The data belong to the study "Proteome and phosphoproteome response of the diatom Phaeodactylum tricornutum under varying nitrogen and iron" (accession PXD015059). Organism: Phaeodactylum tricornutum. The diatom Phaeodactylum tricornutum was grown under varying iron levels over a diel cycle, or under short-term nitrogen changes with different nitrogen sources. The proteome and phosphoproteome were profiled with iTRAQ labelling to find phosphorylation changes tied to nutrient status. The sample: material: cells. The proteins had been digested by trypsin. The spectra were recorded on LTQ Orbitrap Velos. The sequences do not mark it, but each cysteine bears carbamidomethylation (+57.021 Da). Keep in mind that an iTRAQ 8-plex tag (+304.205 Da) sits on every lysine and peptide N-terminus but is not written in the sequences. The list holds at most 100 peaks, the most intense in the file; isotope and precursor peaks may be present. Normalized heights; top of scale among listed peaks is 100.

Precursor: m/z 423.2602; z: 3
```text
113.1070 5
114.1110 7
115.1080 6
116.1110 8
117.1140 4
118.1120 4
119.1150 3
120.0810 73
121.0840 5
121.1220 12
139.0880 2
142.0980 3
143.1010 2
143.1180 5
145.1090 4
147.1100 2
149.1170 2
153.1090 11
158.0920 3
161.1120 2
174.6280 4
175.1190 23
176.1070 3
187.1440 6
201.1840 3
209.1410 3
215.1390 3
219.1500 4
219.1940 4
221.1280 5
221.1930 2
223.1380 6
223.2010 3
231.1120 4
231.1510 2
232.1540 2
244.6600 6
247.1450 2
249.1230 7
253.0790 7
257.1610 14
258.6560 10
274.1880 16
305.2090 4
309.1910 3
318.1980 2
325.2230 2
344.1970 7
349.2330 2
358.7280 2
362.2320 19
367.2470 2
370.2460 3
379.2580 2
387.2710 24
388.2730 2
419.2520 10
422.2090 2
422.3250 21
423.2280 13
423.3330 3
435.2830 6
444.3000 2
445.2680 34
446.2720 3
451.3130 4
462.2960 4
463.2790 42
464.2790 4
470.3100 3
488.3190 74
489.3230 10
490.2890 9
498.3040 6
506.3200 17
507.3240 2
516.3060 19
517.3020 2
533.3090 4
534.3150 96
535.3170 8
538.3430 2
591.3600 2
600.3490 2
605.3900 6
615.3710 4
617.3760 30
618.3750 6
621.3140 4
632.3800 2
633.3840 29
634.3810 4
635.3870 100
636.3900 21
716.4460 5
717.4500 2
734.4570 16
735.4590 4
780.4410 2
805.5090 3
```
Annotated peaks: 175.1190 -> y(1); 274.1880 -> y(2); 387.2710 -> y(3); 488.3190 -> y(4); 244.6600 -> y(4)++; 635.3870 -> y(5); 318.1980 -> y(5)++; 734.4570 -> y(6); 805.5090 -> y(7); 362.2320 -> b(1); 463.2790 -> b(2); 534.3150 -> b(3); 633.3840 -> b(4); 780.4410 -> b(5); 158.0920 -> y(1)-NH3; 257.1610 -> y(2)-NH3; 370.2460 -> y(3)-NH3; 470.3100 -> y(4)-H2O; 617.3760 -> y(5)-H2O; 309.1910 -> y(5)-H2O++; 716.4460 -> y(6)-H2O; 358.7280 -> y(6)-H2O++; 445.2680 -> b(2)-H2O; 516.3060 -> b(3)-H2O; 615.3710 -> b(4)-H2O; 435.2830 -> a(2); 506.3200 -> a(3); 605.3900 -> a(4); 187.1440 -> int. TI-CO; 215.1390 -> int. TI; 219.1500 -> int. VF-CO; 221.1280 -> int. FT-CO; 231.1120 -> int. FT-H2O; 247.1450 -> int. VF; 249.1230 -> int. FT; 113.1070 -> reporter ion; 114.1110 -> reporter ion; 115.1080 -> reporter ion; 116.1110 -> reporter ion; 117.1140 -> reporter ion; 118.1120 -> reporter ion; 119.1150 -> reporter ion; 121.1220 -> reporter ion; 388.2730 -> y(3) isotope; 446.2720 -> b(2)-H2O isotope; 464.2790 -> b(2) isotope; 489.3230 -> y(4) isotope; 507.3240 -> a(3) isotope; 535.3170 -> b(3) isotope; 618.3750 -> y(5)-H2O isotope; 636.3900 -> y(5) isotope; 717.4500 -> y(6)-H2O isotope; 735.4590 -> y(6) isotope
Suggested sequence: GTAVFTIVR
Estimated confidence: 99%
Formula: C51[13C]7H98N15[15N]O15
Error: -1.2 ppm
Organism: Phaeodactylum tricornutum
Measured neutral mass: 1266.759 Da